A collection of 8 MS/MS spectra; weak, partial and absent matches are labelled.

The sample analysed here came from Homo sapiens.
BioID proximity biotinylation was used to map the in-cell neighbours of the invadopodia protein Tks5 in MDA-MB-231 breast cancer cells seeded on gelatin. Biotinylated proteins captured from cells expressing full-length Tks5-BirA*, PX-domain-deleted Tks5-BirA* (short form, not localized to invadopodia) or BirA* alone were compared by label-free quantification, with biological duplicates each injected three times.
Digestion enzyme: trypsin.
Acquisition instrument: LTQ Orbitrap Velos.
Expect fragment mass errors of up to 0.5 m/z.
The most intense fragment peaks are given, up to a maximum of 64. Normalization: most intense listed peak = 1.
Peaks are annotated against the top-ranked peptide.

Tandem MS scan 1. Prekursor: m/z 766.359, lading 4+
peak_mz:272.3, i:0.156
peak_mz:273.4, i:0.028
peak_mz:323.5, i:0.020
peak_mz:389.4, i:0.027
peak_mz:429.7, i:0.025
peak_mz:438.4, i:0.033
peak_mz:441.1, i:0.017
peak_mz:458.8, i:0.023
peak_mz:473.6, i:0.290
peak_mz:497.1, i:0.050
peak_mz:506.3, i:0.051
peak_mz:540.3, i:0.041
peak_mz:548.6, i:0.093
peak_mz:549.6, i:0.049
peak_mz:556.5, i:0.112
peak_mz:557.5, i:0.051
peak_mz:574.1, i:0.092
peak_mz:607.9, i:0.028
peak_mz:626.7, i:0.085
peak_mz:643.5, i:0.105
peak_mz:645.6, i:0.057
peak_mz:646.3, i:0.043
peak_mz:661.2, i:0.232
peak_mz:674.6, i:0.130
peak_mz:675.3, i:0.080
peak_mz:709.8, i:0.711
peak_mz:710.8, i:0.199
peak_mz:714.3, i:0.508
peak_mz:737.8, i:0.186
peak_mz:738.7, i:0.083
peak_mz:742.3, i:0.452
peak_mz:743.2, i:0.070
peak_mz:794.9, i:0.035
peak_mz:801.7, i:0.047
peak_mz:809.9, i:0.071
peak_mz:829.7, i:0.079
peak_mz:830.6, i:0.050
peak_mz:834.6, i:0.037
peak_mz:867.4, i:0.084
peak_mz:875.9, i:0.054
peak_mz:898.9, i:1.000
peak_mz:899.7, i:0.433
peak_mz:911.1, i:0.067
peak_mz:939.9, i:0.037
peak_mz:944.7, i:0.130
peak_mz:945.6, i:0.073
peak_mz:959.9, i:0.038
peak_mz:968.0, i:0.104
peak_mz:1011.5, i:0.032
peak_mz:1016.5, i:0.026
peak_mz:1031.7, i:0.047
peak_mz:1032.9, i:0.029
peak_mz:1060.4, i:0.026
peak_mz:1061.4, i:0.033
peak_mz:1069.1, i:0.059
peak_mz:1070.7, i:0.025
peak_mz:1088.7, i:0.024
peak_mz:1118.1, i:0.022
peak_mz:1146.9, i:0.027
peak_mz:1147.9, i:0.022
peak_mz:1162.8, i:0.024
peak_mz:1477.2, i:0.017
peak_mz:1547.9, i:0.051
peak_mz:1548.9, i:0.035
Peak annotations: y2 +PR = 272.3, y17 2+ = 959.9, y20 2+ +SGG = 1060.4, b5 = 556.5, b6 +S = 643.5, b7 +W = 829.7, b8 +D = 944.7, b9 +S = 1031.7, b10 +G = 1088.7, b13 2+ +GSD = 674.6, b15 +EA = 1547.9, b21 3+ = 737.8, y4-H3PO4 = 438.4, y10-H3PO4 2+ = 548.6, y12-H3PO4 2+ = 661.2, y13-H3PO4 2+ = 709.8, y16-H3PO4 2+ = 867.4, y18-H3PO4 3+ = 626.7, b10-H2O = 1070.7, precursor-H3PO4 4+ = 742.3, b5 iso1 = 557.5, b7 iso1 = 830.6, b8 iso1 = 945.6, b9 iso1 = 1032.9, b15 iso1 = 1548.9
Call: RQATVSWDSGGSDEAPPKPSRPGYPS(ph)PR, 0.75; or RQATVSWDSGGSDEAPPKPSRPGY(ph)PSPR, 0.10; or RQATVSWDSGGSDEAPPKPS(ph)RPGYPSPR, 0.05
Same sequence; the site is what is uncertain.
Neutral mass: 3061.407 Da

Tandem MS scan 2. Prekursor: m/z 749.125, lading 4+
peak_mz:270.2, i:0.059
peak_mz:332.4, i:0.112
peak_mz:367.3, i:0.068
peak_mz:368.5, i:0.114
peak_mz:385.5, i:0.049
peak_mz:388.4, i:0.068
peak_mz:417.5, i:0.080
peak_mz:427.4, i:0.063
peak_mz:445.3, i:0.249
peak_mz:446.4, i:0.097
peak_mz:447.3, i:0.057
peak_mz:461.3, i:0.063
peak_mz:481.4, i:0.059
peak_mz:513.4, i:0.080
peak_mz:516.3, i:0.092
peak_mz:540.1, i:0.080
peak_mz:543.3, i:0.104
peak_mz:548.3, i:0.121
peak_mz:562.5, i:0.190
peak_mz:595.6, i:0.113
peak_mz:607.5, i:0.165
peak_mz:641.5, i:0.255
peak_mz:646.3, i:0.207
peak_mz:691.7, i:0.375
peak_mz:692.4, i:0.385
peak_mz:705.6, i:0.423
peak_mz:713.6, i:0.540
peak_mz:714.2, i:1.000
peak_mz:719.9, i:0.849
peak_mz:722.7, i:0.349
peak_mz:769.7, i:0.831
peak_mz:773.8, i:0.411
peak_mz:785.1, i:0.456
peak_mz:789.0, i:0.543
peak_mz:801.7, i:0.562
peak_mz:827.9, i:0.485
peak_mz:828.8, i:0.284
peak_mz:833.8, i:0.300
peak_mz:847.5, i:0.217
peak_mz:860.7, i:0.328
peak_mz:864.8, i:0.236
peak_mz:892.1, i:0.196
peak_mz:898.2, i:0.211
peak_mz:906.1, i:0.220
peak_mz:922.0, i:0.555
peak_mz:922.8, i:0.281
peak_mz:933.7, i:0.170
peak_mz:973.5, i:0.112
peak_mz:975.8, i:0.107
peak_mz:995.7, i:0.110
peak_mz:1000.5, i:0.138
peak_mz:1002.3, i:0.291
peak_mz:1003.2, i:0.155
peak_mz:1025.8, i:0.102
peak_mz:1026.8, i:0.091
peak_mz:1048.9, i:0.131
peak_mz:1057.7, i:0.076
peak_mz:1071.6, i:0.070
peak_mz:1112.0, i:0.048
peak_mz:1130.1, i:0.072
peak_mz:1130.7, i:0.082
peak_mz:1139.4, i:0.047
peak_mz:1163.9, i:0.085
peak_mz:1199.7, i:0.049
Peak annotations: y7 2+ = 368.5, y9 +PT = 933.7, y14 2+ = 692.4, y17 2+ +SSP = 827.9, y18 2+ +Q = 892.1, y19 2+ +Y = 973.5, y21 2+ +PA = 1057.7, y21 3+ = 705.6, b20 2+ = 995.7, b23 2+ +APT = 1130.1, b4-H2O = 367.3
Call: EPSAPSIPTPAYQSSPAGGH(cam)APTPPTPAPR, 0.35; or something else, 0.65
Neutral mass: 2992.471 Da

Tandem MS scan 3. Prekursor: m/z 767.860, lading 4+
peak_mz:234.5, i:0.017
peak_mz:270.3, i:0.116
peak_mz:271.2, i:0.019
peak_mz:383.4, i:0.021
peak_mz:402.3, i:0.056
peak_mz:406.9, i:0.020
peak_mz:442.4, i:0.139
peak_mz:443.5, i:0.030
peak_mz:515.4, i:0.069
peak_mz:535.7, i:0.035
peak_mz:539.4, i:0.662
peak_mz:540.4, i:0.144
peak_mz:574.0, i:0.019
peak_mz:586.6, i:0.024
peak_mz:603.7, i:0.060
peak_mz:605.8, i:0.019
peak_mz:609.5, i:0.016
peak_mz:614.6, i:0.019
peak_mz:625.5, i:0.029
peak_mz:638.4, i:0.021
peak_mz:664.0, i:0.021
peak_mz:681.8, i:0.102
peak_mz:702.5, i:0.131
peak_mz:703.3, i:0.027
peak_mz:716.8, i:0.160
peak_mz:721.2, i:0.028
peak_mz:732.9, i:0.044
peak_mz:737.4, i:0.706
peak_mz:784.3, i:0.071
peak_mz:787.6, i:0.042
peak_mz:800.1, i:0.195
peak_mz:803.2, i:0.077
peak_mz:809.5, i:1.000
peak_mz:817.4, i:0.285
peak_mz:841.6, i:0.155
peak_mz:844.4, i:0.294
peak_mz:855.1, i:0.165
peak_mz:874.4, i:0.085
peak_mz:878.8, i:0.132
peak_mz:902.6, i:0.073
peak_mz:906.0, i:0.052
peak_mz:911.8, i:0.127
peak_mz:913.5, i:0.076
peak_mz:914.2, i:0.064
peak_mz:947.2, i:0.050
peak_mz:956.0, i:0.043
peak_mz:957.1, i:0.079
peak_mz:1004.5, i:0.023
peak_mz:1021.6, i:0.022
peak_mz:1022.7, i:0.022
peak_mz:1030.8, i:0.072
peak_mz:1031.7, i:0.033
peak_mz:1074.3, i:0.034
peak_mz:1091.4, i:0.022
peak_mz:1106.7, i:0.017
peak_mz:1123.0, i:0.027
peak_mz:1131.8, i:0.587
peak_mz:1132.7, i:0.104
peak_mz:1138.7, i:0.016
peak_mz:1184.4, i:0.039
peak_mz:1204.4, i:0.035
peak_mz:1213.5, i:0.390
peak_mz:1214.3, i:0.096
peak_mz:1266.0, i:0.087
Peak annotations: y4 = 442.4, y5 +P = 539.4, y5 2+ = 270.3, y6 +Y = 702.5, y7 +D = 817.4, y10 +SFS = 1138.7, b5 = 402.3, b6 +I = 515.4, b22 2+ = 1184.4, b23 2+ +Y = 1266.0, b18-H2O 2+ = 957.1, y4 iso1 = 443.5, y5 iso1 = 540.4, y6 iso1 = 703.3
Call: SGDAAIVDM(ox)VPGKPM(cam)C(cam)VESFSDYPPLGR, 0.20; or SGDAAIVDM(ox)VPGKPMC(cam)VE(cam)SFSDYPPLGR, 0.05; or something else, 0.75
Same sequence; the site is what is uncertain.
Neutral mass: 3067.411 Da

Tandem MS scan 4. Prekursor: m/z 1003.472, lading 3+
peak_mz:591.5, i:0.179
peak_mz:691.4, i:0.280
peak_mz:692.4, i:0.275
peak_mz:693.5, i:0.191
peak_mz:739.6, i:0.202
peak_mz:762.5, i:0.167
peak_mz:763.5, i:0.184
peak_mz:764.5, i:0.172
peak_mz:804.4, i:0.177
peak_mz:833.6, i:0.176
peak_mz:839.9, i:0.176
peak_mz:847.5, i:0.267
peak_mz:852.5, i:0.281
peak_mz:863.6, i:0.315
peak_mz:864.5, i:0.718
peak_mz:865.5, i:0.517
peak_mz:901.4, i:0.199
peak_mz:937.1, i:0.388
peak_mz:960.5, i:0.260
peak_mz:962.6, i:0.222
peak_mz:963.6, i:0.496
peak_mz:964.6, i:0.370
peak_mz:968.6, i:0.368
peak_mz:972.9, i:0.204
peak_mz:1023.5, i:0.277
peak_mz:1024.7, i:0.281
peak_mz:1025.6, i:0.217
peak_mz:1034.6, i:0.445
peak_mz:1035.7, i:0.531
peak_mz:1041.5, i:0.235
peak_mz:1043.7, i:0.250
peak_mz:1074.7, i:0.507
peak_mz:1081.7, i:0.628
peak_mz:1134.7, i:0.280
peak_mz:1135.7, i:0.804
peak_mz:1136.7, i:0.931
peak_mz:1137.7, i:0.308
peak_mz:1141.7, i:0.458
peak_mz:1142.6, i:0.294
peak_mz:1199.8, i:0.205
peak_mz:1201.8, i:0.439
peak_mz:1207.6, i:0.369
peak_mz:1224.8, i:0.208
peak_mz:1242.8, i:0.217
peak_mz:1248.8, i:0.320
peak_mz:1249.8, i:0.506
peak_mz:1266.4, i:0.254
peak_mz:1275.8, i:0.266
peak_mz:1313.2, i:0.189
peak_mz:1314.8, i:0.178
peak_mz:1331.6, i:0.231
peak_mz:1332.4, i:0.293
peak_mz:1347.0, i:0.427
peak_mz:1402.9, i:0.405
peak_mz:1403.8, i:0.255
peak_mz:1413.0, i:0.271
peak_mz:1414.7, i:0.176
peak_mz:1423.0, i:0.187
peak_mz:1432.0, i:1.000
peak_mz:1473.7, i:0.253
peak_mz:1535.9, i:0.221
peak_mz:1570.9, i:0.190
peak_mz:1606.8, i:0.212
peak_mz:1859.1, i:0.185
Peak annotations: y7 = 847.5, y8 +L = 960.5, y9 +N = 1074.7, y12 +AEQ = 1402.9, y13 +A = 1473.7, y16 2+ +SQI = 901.4, y17 2+ +A = 937.1, y22 2+ = 1201.8, b9 = 1023.5, b10 +L = 1136.7, b11 +A = 1207.6, b14 +SQI = 1535.9, b15 +A = 1606.8, b16 2+ +A = 839.9, b20 2+ = 1081.7, b22 2+ +D(cam)N = 1224.8, b24 2+ +DE = 1347.0, b26 2+ +GL = 1432.0, y23-H2O 2+ = 1266.4, y11 or y24 2+ = 1331.6, b26-H2O 2+ or b13 = 1423.0, b10 iso1 = 1137.7, y12 iso1 = 1403.8
Call: SC(cam)VLFNC(cam)AALASQIAAEQNLD(cam)NDEGLK, 0.15; or SC(cam)VLFNC(cam)AALASQIAAEQNLDND(cam)EGLK, 0.10; or SC(cam)VLFNC(cam)AALASQIAAEQNLDNDE(cam)GLK, 0.10; or something else, 0.65
Same sequence; the site is what is uncertain.
Neutral mass: 3007.394 Da

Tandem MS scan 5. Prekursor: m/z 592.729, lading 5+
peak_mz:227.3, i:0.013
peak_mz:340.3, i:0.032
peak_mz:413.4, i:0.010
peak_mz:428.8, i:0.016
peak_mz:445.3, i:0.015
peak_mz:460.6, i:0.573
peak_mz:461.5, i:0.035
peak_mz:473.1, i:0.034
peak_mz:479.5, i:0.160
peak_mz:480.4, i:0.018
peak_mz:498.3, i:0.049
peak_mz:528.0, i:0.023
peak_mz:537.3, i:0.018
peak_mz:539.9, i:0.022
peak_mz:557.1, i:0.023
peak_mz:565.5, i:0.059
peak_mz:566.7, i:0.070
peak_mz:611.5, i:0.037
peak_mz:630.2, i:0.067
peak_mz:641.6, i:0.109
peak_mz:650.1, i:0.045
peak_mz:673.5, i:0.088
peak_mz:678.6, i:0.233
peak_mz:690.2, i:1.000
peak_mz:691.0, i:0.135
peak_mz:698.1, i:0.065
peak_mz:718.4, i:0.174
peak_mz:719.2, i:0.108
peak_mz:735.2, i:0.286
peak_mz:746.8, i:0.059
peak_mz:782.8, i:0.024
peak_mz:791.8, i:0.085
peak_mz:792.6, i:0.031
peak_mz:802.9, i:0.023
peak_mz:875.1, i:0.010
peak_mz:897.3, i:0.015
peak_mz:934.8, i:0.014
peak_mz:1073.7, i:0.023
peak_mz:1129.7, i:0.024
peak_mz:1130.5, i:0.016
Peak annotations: y11 2+ = 641.6, y12 2+ +P = 690.2, y13 2+ +L = 746.8, y13 3+ = 498.3, b11 = 1129.7, b11 2+ = 565.5, b13 2+ +PE = 678.6, b14 2+ +L = 735.2, b15 2+ +L = 791.8, b11 iso1 = 1130.5
Call: GPALAEH(cam)PGELPELLPPIHPGLLHLER, 0.10; or GPALAEHPGE(cam)LPELLPPIHPGLLHLER, 0.10; or GPALAE(cam)HPGELPELLPPIHPGLLHLER, 0.10; or something else, 0.70
Same sequence; the site is what is uncertain.
Neutral mass: 2958.609 Da

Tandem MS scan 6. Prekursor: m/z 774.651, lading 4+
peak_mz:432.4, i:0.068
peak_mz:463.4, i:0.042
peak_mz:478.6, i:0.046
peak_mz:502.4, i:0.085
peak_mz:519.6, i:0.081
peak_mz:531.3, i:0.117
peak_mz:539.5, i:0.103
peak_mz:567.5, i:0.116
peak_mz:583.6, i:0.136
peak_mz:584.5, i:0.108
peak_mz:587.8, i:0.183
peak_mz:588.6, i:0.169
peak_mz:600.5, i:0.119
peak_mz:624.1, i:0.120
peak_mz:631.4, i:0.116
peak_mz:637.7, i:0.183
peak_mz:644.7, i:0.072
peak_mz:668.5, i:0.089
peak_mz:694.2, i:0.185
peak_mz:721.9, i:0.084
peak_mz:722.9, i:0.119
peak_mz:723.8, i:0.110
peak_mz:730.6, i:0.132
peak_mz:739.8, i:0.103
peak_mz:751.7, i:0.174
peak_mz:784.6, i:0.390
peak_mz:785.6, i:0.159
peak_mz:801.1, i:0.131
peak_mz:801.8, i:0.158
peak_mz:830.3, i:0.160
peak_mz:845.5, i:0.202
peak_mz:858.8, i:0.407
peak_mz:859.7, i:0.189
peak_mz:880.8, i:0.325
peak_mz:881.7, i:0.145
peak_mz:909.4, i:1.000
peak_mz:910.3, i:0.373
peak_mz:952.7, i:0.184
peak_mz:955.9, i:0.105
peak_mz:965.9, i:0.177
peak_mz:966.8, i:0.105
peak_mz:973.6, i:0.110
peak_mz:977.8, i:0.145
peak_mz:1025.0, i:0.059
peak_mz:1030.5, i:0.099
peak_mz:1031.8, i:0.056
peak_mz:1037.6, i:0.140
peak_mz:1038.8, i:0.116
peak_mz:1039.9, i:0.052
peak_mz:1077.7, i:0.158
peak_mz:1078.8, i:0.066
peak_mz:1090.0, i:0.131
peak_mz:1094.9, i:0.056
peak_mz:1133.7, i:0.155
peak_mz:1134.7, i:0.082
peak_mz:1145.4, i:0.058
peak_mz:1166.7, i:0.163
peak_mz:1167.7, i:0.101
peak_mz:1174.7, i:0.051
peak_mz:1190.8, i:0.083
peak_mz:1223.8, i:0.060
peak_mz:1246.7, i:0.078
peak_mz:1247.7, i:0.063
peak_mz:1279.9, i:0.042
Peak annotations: none made
Call: unidentified
Neutral mass: 3094.575 Da

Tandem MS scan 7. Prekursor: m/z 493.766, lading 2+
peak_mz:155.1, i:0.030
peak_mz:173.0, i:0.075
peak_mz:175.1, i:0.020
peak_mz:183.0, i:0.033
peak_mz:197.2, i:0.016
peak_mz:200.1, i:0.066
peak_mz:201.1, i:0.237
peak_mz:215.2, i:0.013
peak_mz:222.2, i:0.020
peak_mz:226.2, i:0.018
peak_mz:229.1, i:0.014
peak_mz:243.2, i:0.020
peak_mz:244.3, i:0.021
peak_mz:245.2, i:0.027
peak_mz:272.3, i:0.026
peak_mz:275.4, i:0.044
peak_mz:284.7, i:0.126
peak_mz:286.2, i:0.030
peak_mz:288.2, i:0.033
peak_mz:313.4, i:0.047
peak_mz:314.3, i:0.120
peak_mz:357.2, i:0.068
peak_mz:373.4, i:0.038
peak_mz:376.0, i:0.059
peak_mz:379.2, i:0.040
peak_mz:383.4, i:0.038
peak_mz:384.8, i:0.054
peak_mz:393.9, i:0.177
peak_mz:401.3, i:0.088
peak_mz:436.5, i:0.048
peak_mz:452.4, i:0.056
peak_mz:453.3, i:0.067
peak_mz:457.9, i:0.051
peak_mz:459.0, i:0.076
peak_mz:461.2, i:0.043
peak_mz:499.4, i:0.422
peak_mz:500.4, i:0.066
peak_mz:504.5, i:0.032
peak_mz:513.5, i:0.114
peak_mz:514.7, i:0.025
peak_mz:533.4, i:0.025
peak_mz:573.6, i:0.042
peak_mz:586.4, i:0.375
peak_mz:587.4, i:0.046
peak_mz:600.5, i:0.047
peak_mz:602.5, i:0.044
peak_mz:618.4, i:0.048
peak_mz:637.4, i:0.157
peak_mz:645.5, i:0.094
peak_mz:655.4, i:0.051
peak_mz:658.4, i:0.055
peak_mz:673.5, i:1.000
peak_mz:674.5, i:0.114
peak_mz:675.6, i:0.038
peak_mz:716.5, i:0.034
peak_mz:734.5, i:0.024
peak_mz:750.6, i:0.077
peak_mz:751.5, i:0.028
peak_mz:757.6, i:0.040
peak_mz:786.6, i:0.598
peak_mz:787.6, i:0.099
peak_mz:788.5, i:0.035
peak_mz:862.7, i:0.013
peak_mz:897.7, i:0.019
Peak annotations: y1 +R = 175.1, y2 +L = 288.2, y4 +PN = 499.4, y5 +S = 586.4, y6 +S = 673.5, y7 +I = 786.6, y7 2+ = 393.9, b2 +AQ(deam) = 201.1, b3 +I = 314.3, b4 +S = 401.3, y5-H2O 2+ = 284.7, y6-H2O = 655.4, y8-H2O = 897.7, a3 = 286.2, y4 iso1 = 500.4, y5 iso1 = 587.4, y6 iso1 = 674.5, y7 iso1 = 787.6
Call: AQ(deam)ISSPNLR, 0.95
Share of listed intensity explained: 64%
Neutral mass: 985.517 Da

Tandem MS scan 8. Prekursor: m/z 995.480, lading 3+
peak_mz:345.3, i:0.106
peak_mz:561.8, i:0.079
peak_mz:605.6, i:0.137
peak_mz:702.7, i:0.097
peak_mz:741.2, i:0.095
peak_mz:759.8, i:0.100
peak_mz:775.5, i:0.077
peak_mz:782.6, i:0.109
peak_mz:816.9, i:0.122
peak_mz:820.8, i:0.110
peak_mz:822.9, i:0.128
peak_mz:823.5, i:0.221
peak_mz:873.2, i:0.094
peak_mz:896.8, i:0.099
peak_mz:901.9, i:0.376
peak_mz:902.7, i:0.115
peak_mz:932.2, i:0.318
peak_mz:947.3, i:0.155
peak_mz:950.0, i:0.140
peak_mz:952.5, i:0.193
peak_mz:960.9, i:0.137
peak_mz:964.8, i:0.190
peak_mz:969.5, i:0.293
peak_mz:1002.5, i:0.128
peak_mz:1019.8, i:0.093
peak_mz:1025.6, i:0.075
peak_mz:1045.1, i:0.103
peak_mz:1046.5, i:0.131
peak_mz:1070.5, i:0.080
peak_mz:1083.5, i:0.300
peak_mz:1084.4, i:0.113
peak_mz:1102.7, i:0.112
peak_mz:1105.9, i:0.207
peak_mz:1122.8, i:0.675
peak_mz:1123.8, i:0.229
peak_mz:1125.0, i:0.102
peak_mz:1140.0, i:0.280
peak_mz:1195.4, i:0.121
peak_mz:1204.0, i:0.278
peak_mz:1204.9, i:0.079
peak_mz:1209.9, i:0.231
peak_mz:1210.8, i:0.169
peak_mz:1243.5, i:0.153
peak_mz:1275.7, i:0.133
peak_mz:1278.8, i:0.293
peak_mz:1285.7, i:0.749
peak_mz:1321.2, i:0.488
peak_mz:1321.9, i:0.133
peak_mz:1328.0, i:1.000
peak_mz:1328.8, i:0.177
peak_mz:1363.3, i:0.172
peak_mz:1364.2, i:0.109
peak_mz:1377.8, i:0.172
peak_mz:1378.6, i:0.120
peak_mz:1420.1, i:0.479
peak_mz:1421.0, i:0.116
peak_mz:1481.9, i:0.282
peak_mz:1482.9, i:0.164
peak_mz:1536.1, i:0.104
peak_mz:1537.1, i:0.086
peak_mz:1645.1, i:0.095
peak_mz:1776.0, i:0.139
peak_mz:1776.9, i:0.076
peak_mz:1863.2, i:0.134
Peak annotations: y8 = 782.6, y9 +N = 896.8, y10 +E = 1025.6, y11 +P = 1122.8, y11 2+ = 561.8, y12 +S = 1209.9, y12 2+ = 605.6, y17 2+ = 901.9, y19 2+ +VH = 1019.8, y21 2+ +GD = 1105.9, b7 = 775.5, b9 +GD = 947.3, b10 +V = 1046.5, b14 = 1481.9, b15 2+ +Y = 822.9, b16 +M = 1776.0, b17 2+ +S = 932.2, b19 2+ +PE = 1045.1, b26 2+ = 1363.3, b27 2+ +I = 1420.1, y25 2+ or b25 2+ = 1328.0, y11 iso1 = 1123.8, y12 iso1 = 1210.8, b14 iso1 = 1482.9, b16 iso1 = 1776.9
Call: C(cam)IGEGQ(-nh3)FGDVHQGIYMSPENPALAVAIK, 0.60; or something else, 0.40
Neutral mass: 2983.418 Da